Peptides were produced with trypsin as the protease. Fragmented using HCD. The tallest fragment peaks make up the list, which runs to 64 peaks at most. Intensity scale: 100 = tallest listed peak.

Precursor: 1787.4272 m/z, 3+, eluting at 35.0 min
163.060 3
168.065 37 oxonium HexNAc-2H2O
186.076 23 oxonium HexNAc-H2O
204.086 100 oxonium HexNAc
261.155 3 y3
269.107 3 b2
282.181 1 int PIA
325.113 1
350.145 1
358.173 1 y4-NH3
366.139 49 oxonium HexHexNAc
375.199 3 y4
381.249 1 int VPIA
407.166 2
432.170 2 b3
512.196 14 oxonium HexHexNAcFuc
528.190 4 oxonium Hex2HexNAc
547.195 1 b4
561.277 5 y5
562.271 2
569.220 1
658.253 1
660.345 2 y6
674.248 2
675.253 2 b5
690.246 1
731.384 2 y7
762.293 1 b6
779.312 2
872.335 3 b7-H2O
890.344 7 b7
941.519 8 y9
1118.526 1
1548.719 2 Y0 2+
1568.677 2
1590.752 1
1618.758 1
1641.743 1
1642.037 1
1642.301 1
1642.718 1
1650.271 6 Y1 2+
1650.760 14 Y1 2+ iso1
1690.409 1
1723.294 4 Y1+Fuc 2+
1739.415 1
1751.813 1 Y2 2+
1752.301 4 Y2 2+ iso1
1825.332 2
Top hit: MHYDQSQPPYYNVTAM[Oxidation]NVPIAVWNGGK plus an N-glycan near 2264 Da; its composition is open
Estimated confidence: probable
Measured neutral mass: 5359.260 Da